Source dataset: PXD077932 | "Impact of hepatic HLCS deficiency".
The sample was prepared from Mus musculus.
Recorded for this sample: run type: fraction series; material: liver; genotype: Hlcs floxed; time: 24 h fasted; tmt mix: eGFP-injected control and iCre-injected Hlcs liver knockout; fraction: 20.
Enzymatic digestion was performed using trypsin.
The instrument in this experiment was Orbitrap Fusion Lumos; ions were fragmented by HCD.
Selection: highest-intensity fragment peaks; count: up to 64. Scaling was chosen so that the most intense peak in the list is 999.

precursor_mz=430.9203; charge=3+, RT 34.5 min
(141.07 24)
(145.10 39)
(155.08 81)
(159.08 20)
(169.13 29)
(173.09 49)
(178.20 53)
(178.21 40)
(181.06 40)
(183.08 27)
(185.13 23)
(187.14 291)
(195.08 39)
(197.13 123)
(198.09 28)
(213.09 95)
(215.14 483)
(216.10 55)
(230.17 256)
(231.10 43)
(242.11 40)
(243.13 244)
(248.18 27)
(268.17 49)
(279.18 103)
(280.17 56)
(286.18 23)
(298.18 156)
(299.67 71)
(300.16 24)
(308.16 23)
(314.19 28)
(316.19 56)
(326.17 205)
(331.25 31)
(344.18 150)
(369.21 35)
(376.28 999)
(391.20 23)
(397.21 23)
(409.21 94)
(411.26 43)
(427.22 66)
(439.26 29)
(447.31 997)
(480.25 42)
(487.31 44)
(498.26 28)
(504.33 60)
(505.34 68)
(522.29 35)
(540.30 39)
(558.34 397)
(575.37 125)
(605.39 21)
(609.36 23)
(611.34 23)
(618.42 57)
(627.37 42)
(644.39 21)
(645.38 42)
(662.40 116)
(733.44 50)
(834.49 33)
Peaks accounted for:
internal-AS-H2O: 141.07
internal-TA-CO: 145.10
internal-TA-H2O: 155.08
internal-AS: 159.08
internal-TA: 173.09
internal-SQ-H2O: 198.09
internal-ET-H2O: 213.09
a2: 215.14
internal-SQ: 216.10
tag ion: 230.17
internal-ET: 231.10
b2: 243.13
internal-LTA-H2O: 268.17
internal-LTA: 286.18
a3: 316.19
b3-H2O: 326.17
b3: 344.18
y1: 376.28
b4-H2O: 439.26
y2: 447.31
b5-H2O: 540.30
y3-NH3: 558.34
y3: 575.37
b6-H2O: 611.34
y4-H2O: 644.39
y4-NH3: 645.38
y4: 662.40
y5: 733.44
y6: 834.49
Match: LETLTASQAK(tmt) - high, 99%
Calculated mass: 1289.7394 Da | Mass error: -0.2 ppm | Explained intensity: 71% | Bond coverage: 8 of 9 | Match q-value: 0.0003 | Protein: Acyl-CoA-binding domain-containing protein 5 (Acbd5, Q5XG73) | Protein's organism: Mus musculus | Measured neutral mass: 1289.739 Da | Order taken from the database: L1-E2